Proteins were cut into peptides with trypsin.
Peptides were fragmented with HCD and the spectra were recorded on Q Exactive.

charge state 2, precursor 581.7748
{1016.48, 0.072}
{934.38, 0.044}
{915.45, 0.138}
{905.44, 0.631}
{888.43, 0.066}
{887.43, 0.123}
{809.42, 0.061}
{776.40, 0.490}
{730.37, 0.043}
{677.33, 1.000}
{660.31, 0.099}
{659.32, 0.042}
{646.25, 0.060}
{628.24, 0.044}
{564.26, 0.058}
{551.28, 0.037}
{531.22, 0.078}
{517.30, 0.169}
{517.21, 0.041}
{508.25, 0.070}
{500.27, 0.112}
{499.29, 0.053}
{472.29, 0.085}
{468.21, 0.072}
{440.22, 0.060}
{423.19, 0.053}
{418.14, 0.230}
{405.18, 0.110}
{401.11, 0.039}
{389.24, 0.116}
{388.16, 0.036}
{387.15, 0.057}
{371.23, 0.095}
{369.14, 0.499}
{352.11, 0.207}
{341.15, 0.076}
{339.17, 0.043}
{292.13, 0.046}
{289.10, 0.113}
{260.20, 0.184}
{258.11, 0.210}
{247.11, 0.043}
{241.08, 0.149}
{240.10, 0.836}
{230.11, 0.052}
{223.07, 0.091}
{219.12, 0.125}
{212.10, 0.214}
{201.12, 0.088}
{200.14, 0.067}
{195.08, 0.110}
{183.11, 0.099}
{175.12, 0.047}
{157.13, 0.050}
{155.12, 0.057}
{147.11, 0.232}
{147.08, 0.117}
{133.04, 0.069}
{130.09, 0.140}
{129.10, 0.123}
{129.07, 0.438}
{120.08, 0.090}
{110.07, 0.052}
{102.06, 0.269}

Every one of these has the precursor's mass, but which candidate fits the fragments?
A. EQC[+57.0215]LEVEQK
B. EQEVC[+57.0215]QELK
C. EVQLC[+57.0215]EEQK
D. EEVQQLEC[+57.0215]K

Option B. The b and y ion matches total 5 for A, 11 for B, 1 for C and 3 for D.

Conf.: 99%
Fragment annotation: y1 = 147.11 | y2 = 260.20 | y3 = 389.24 | y4 = 517.30 | y5 = 677.33 | y5++ = 339.17 | y6 = 776.40 | y7 = 905.44 | b2 = 258.11 | b3 = 387.15 | b5 = 646.25 | y1-H2O = 129.10 | y1-NH3 = 130.09 | y3-H2O = 371.23 | y4-H2O = 499.29 | y4-NH3 = 500.27 | y5-H2O = 659.32 | y5-NH3 = 660.31 | y7-H2O = 887.43 | y8-NH3 = 1016.48 | y8-H2O++ = 508.25 | b2-H2O = 240.10 | b2-NH3 = 241.08 | b3-H2O = 369.14 | b4-H2O = 468.21 | b5-H2O = 628.24 | a1 = 102.06 | a2 = 230.11 | int C[+57.0215]Q = 289.10 | int VC[+57.0215]Q = 388.16 | int C[+57.0215]QE = 418.14 | int QEVC[+57.0215] = 517.21 | int C[+57.0215]QEL = 531.22 | immonium C(cam) = 133.04